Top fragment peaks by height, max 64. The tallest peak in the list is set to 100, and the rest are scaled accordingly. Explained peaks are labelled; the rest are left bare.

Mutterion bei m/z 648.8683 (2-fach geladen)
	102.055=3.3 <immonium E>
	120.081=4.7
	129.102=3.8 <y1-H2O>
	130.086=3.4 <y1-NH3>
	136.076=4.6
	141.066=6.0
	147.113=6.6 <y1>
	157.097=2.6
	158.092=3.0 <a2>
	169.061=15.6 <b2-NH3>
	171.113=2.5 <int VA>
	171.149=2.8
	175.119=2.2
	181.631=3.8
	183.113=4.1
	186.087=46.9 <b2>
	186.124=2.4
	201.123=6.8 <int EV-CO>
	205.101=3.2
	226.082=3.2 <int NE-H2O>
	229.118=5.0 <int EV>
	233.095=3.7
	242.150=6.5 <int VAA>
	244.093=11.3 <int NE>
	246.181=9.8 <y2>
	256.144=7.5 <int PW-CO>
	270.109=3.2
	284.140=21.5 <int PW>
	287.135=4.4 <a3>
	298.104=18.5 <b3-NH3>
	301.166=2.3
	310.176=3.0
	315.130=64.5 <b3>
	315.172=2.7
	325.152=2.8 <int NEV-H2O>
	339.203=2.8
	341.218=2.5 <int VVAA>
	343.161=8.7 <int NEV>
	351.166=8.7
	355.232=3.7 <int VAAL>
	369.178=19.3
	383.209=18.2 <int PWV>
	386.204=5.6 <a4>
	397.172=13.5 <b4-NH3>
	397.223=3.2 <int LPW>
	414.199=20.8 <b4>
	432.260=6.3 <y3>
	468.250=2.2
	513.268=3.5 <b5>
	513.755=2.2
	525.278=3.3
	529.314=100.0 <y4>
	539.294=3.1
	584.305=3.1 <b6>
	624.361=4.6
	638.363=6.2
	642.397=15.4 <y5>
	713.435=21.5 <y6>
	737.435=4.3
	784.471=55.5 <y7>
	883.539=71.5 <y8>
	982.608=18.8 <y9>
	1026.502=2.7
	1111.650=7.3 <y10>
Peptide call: ANEVVAALPWVK (0.99)
Modifications: none
Formula: C61H97N15O16
Explained intensity: 85%
Backbone bonds with an ion: 10 of 11
Protein match: Fe-S cluster assembly factor HCF101, chloroplastic (HCF101, Q6STH5)
Species: Arabidopsis thaliana
Observed mass: 1295.722 Da

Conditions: Sample source (organism): Arabidopsis thaliana. Sample details: genotype: DCS3 overexpression (HA tag); treatment: immunoprecipitation bait DCS3 (HA tag). Proteolysis: trypsin. Spectra from Orbitrap Fusion, fragmentation method HCD.